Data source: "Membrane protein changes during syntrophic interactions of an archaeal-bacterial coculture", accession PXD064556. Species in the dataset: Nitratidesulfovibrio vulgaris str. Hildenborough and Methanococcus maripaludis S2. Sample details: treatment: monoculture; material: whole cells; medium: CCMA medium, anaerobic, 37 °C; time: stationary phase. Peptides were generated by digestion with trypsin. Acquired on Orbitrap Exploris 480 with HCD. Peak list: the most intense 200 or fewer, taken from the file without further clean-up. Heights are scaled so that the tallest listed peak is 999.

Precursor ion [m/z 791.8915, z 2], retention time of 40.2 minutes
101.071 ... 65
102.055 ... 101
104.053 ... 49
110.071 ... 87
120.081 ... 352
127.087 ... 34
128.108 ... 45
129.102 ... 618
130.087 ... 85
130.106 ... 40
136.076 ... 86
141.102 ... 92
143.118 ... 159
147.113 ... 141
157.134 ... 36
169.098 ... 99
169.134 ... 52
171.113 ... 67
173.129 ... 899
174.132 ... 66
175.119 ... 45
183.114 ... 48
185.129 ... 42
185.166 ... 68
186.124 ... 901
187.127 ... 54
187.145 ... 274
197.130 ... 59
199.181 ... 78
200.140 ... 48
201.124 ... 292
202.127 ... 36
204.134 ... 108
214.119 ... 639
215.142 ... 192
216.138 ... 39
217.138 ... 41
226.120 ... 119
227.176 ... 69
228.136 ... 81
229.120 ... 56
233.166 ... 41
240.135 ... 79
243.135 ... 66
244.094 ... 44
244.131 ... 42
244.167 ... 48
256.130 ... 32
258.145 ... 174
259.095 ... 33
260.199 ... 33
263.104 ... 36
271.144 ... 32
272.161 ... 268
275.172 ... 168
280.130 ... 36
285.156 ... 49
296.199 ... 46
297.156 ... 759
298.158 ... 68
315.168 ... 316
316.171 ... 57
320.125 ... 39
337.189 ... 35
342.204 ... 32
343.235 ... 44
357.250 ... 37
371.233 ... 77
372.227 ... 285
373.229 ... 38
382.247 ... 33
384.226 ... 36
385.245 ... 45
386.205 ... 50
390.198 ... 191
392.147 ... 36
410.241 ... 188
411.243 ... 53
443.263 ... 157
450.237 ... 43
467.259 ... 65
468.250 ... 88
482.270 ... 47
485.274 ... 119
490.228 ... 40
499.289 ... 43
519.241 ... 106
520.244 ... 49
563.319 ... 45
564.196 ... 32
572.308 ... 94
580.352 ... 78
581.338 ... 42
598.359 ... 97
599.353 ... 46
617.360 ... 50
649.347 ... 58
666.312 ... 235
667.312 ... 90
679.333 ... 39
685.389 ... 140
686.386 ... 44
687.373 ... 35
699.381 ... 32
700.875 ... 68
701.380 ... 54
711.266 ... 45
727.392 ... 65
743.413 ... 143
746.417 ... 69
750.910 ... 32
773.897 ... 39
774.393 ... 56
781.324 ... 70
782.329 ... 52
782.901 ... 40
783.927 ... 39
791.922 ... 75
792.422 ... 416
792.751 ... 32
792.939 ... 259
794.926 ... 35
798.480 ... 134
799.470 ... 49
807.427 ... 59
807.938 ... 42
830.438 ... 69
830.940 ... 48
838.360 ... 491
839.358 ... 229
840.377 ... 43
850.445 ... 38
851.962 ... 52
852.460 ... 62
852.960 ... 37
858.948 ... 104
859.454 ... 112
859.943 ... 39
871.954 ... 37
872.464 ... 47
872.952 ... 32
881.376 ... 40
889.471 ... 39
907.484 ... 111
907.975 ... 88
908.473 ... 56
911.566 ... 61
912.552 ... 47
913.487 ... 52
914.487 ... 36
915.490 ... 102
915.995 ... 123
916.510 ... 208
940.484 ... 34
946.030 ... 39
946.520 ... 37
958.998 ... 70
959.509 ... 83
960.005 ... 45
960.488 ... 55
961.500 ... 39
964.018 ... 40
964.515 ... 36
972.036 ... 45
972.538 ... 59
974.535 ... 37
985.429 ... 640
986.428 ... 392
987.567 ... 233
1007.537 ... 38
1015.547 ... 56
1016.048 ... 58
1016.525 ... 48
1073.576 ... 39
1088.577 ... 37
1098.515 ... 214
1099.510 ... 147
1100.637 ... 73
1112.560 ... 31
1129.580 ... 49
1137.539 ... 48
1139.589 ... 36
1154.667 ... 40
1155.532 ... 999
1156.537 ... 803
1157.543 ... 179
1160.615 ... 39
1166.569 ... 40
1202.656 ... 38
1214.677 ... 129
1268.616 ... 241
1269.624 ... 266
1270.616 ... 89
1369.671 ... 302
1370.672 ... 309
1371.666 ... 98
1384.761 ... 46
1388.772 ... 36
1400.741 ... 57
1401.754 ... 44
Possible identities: {"NVTIGLFGDFEDAGK": "99%"}
Modifications: none
Explained intensity: 61%
Protein: Elongation factor Tu, domain 2 (MMP0738, Q6LZ91)
Residues: 3-17
Organism: Methanococcus maripaludis
Measured neutral mass: 1581.768 Da
Fragment assignments: 102.055: imm E, 120.081: imm F, 129.102: y1-18, 130.087: y1-17, 130.106: y1-18 M+1, 143.118: internal IG-28, 147.113: y1, 171.113: internal IG, 173.129: internal VT-28, 174.132: internal VT-28 M+1, 183.114: internal VT-18, 186.124: a2, 187.127: a2 M+1, 187.145: internal TI-28, 197.130: internal TI-18, 201.124: internal VT, 202.127: internal VT M+1, 204.134: y2, 214.119: b2, 215.142: internal TI, 244.094: internal DAG, 258.145: y3-17, 263.104: internal DF, 272.161: internal TIG, 275.172: y3, 297.156: b3-18, 298.158: b3-18 M+1, 315.168: b3, 316.171: b3 M+1, 320.125: internal FGD, 371.233: internal VTIG, 385.245: internal TIGL, 390.198: y4, 392.147: internal DFE, 410.241: b4-18, 411.243: b4-18 M+1, 467.259: b5-18, 468.250: b5-17, 485.274: b5, 519.241: y5, 520.244: y5 M+1, 580.352: b6-18, 581.338: b6-17, 598.359: b6, 666.312: y6, 667.312: y6 M+1, 838.360: y8, 839.358: y8 M+1, 985.429: y9, 986.428: y9 M+1, 1098.515: y10, 1099.510: y10 M+1, 1155.532: y11, 1156.537: y11 M+1, 1157.543: y11 M+2, 1268.616: y12, 1269.624: y12 M+1, 1270.616: y12 M+2, 1369.671: y13, 1370.672: y13 M+1, 1371.666: y13 M+2